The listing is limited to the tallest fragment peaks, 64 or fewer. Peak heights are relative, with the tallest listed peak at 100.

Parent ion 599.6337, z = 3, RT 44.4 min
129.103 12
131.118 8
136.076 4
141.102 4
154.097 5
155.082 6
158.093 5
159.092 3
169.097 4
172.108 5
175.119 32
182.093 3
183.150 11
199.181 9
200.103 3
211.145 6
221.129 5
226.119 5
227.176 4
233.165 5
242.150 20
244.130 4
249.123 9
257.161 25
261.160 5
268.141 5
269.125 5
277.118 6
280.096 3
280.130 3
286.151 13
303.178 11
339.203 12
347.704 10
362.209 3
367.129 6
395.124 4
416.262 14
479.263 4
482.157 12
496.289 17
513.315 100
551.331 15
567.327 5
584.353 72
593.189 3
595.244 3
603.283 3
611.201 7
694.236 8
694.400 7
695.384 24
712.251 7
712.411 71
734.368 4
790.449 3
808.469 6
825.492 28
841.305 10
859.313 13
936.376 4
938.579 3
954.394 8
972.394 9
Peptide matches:
1. SC(triox)KDETFLLQAPLQR, probable, 85%
2. anything else, outside chance, 15%
Modified residues: trioxidation on C2
Calculated monoisotopic mass: 1795.8774 Da
Mass error: +1.0 ppm
Intensity explained: 84%
Backbone bonds with an ion: 12 of 14
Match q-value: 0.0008
Observed mass: 1795.879 Da
Residues whose order the peaks leave open: S1-K3
Annotated peaks: 141.102 internal AP-CO; 158.093 y1-NH3; 169.097 internal AP; 172.108 internal QA-CO; 175.119 y1; 183.150 internal PL-CO; 199.181 internal LL-CO; 200.103 internal QA; 211.145 internal PL; 221.129 internal TF-CO; 227.176 internal LL; 233.165 internal FL-CO; 242.150 internal LQ; 244.130 internal KD; 249.123 internal TF; 257.161 y4^2+; 261.160 internal FL; 280.096 internal C(triox)K; 286.151 y2-NH3; 303.178 y2; 339.203 internal PLQ; 362.209 internal TFL; 367.129 b3; 395.124 internal C(triox)KD; 416.262 y3; 482.157 b4; 496.289 y4-NH3; 513.315 y4; 567.327 y5-NH3; 584.353 y5; 593.189 b5-H2O; 611.201 b5; 694.236 b6-H2O; 695.384 y6-NH3; 712.251 b6; 712.411 y6; 808.469 y7-NH3; 825.492 y7; 841.305 b7-H2O; 859.313 b7; 938.579 y8; 954.394 b8-H2O; 972.394 b8

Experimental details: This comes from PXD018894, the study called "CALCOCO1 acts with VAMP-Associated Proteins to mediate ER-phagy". This one is from Homo sapiens. Recorded for this sample: strain: Flp-In T-REx HEK293; material: cell lysate; genotype: stable expression of EGFP-CALCOCO1; treatment: bait: EGFP-CALCOCO1; extract: GFP immunoprecipitate. Proteins were digested with trypsin. Acquisition details: instrument Q Exactive, fragmentation HCD.